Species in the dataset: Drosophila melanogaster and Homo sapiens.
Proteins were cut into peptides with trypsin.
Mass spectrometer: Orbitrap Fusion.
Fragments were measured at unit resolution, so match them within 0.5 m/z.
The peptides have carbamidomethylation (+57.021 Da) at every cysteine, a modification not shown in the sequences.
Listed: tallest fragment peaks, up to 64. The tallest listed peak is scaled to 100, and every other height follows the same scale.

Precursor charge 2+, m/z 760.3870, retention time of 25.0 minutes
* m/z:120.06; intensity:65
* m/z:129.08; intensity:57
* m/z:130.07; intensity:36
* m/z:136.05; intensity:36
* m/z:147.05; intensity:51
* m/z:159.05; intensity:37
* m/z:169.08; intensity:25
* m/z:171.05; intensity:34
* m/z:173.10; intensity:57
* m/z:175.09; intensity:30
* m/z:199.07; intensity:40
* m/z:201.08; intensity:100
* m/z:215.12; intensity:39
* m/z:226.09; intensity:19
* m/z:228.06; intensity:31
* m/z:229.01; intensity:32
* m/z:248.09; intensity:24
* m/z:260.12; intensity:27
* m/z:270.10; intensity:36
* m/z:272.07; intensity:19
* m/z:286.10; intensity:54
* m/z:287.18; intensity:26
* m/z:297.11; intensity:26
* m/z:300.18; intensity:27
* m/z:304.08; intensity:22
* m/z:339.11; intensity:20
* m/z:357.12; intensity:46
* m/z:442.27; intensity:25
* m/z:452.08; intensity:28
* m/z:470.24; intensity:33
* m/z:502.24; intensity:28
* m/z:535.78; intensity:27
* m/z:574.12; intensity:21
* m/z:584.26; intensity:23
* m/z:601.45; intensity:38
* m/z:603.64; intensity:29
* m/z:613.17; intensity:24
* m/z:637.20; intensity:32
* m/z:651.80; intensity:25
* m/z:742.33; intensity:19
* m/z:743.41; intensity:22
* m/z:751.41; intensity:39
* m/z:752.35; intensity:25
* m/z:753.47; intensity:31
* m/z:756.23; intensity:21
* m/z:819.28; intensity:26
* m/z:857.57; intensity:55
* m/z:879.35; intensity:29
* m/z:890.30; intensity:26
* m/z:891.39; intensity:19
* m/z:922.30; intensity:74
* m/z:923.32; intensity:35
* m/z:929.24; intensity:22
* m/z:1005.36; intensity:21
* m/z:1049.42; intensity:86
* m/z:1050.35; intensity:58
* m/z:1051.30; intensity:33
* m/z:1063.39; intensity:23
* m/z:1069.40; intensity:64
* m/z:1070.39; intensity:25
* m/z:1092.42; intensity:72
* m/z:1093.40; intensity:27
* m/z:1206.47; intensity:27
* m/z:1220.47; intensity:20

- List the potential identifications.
  SLVQSDEMQELIK 0.99

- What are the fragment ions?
  y1-H2O at 129.08 | y1 at 147.05 | a2 at 173.10 | b2 at 201.08 | y2 at 260.12 | a3 at 272.07 | b3 at 300.18 | y4 at 502.24 | b6-NH3 or y5-NH3 at 613.17 | b7-NH3 at 742.33 | y6-H2O at 743.41 | precursor-H2O²⁺ at 751.41 | b8 or y7 at 890.30 | y8 at 1005.36 | y9 at 1092.42 | y9 iso1 at 1093.40 | y10 at 1220.47

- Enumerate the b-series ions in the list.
  b2 and b3.

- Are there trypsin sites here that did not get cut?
  No site was missed.